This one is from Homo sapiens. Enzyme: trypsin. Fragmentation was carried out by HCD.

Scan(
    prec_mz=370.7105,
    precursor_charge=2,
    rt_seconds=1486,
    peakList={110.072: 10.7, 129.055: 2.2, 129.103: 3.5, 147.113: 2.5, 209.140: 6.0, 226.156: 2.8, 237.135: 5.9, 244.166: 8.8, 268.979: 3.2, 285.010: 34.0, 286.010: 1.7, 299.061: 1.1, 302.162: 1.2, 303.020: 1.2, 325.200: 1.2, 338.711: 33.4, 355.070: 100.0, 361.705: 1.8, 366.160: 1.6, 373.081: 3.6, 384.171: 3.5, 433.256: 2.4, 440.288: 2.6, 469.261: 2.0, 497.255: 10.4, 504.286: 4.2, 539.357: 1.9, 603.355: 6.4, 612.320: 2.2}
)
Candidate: HVM[Oxidation]LPK
How sure: 0.99
Other contenders: none found
Theoretical neutral mass: 739.4051 Da
Precursor error: +1.8 ppm
Protein: Cyclin-dependent kinases regulatory subunit 1 (CKS1B, P61024)
Protein positions: 21-26
Taxon: Homo sapiens
Neutral mass: 739.406 Da
Peaks accounted for: 110.072 immonium H | 129.103 y1-H2O | 147.113 y1 | 209.140 a2 | 226.156 y2-H2O | 237.135 b2 | 244.166 y2 | 338.711 precursor-CH4SO 2+ | 361.705 precursor-H2O 2+ | 366.160 b3-H2O | 384.171 b3 | 433.256 b4-CH4SO | 440.288 y4-CH4SO | 469.261 a4 | 497.255 b4 | 504.286 y4 | 539.357 y5-CH4SO | 603.355 y5